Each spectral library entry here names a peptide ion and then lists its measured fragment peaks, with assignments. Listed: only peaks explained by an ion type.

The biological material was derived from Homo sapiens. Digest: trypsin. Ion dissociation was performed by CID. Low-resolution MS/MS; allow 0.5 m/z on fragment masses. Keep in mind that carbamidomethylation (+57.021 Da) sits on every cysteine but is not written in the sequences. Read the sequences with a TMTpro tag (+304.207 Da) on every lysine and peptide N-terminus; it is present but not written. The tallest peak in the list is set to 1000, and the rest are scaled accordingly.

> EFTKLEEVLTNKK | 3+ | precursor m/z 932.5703
-----
434.2 | 250 (b1+)
451.3 | 1000 (y1+)
452.3 | 241 (y1+ M+1)
655.9 | 153 (y6++)
678.9 | 258 (b6++)
743.4 | 744 (b7++)
792.9 | 610 (b8++)
849.4 | 619 (b9++)
883.6 | 324 (y2+)
900.1 | 329 (b10++)
997.7 | 429 (y3+)
998.7 | 180 (y3+ M+1)
1098.7 | 675 (y4+)
1099.6 | 181 (y4+ M+1)
1173.1 | 759 (b12++)
1181.6 | 254 (y12++)
1211.7 | 370 (y5+)
1212.7 | 176 (y5+ M+1)
1356.8 | 235 (b6+)
1485.8 | 161 (b7+)
1584.8 | 182 (b8+)
-----
How sure: very high

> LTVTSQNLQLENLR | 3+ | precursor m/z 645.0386
-----
288.2 | 187 (y2+)
402.2 | 504 (y3+)
403.3 | 153 (y3+ M+1)
418.3 | 82 (b1+)
443.3 | 64 (y7++)
500.2 | 50 (y8++)
519.3 | 103 (b2+)
524.8 | 374 (b7++)
531.3 | 641 (y4+)
532.3 | 221 (y4+ M+1)
555.3 | 75 (y9-H2O++)
581.3 | 1000 (b8++)
607.8 | 90 (y10++)
618.4 | 482 (b3+)
619.4 | 216 (b3+ M+1)
627.3 | 240 (y5-NH3+)
636.3 | 141 (b9-H2O++)
702.4 | 668 (b10++)
719.4 | 321 (b4+)
720.4 | 180 (b4+ M+1)
754.4 | 70 (y6-H2O+)
755.3 | 122 (y6-NH3+)
758.3 | 57 (y13++)
766.9 | 263 (b11++)
772.4 | 662 (y6+)
806.4 | 148 (b5+)
807.4 | 67 (b5+ M+1)
823.9 | 94 (b12++)
880.5 | 466 (b13++)
885.5 | 242 (y7+)
886.4 | 174 (y7+ M+1)
934.5 | 118 (b6+)
935.5 | 89 (b6+ M+1)
999.5 | 158 (y8+)
1000.5 | 119 (y8+ M+1)
1048.6 | 96 (b7+)
1049.6 | 64 (b7+ M+1)
1161.6 | 66 (b8+)
1162.7 | 55 (b8+ M+1)
-----
How sure: very high

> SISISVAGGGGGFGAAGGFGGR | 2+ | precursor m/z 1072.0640
-----
392.3 | 421 (b1+)
477.3 | 212 (a2+ or y11++)
505.3 | 402 (b2+)
550.3 | 251 (y6+)
574.4 | 337 (b3-H2O+)
592.4 | 615 (b3+)
593.3 | 272 (b3+ M+1)
621.4 | 199 (y7+)
677.5 | 186 (a4+)
687.5 | 472 (b4-H2O+)
688.4 | 185 (b4-H2O+ M+1)
705.4 | 691 (b4+)
706.4 | 223 (b4+ M+1)
749.4 | 250 (y9+)
774.4 | 430 (b5-H2O+)
775.5 | 267 (b5-H2O+ M+1)
792.5 | 752 (b5+)
793.3 | 208 (b5+ M+1)
863.5 | 178 (a6+)
873.5 | 825 (b6-H2O+)
874.5 | 585 (b6-H2O+ M+1)
891.5 | 546 (b6+)
892.5 | 268 (b6+ M+1)
953.5 | 226 (y11+)
962.5 | 781 (b7+)
1010.5 | 345 (y12+)
1019.5 | 402 (b8+)
1020.4 | 316 (b8+ M+1)
1063.5 | 645 (parent-H2O++)
1124.5 | 312 (y14+)
1181.5 | 839 (y15+)
1252.6 | 1000 (y16+)
1351.6 | 417 (y17+)
1438.7 | 864 (y18+)
1638.8 | 251 (y20+)
-----
How sure: very high

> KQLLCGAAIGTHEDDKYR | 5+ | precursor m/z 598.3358
-----
433.3 | 399 (b2++)
489.8 | 514 (b3++)
546.4 | 826 (b4++)
654.9 | 495 (b6++)
690.4 | 534 (b7++)
712.8 | 1000 (y9++)
725.9 | 775 (b8++)
769.4 | 428 (y10++)
804.9 | 313 (y11++)
-----
How sure: very high